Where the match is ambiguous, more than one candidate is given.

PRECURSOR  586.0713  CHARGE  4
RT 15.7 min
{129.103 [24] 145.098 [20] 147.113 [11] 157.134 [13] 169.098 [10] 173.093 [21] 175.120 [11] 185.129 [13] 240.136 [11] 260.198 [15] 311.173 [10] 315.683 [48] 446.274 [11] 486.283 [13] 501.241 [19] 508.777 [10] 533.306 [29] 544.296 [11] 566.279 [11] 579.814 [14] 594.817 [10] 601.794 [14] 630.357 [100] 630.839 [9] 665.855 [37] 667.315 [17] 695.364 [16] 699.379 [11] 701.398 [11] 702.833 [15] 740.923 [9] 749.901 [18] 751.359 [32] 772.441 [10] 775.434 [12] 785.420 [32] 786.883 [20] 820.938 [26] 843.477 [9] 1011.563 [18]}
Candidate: TALNAAARPAGGHAAPAAAAPSLTGR [0.90]
Chemical formula: C99H165N35O31
Calculated monoisotopic mass: 2340.2411 Da
Share of listed intensity explained: 62%
Bond coverage: 10 of 25
Observed mass: 2340.256 Da
Residues whose order the peaks leave open: T1-A2, L3-H13, P16-A17, L23-G25
Fragment ions:
{129.103 [24](unknown) 145.098 [20](a(2)+) 147.113 [11](unknown) 157.134 [13](int AL-CO) 169.098 [10](int PA) 173.093 [21](b(2)+) 175.120 [11](y(1)+) 185.129 [13](int AL) 240.136 [11](int AAP) 260.198 [15](unknown) 311.173 [10](int AAPA) 315.683 [48](y(6)++) 446.274 [11](y(4)+) 486.283 [13](unknown) 501.241 [19](unknown) 508.777 [10](unknown) 533.306 [29](y(5)+) 544.296 [11](unknown) 566.279 [11](unknown) 579.814 [14](unknown) 594.817 [10](b(13)++) 601.794 [14](unknown) 630.357 [100](y(6)+) 630.839 [9](unknown) 665.855 [37](b(15)++) 667.315 [17](unknown) 695.364 [16](unknown) 699.379 [11](unknown) 701.398 [11](y(7)+) 702.833 [15](unknown) 740.923 [9](unknown) 749.901 [18](b(17)++) 751.359 [32](unknown) 772.441 [10](y(8)+) 775.434 [12](unknown) 785.420 [32](b(18)++) 786.883 [20](unknown) 820.938 [26](b(19)++) 843.477 [9](y(9)+) 1011.563 [18](y(11)+)}

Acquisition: Species listed for the study: Nitratidesulfovibrio vulgaris str. Hildenborough and Methanococcus maripaludis S2. Peptides were produced with trypsin as the protease. Acquired on Orbitrap Exploris 480 with HCD.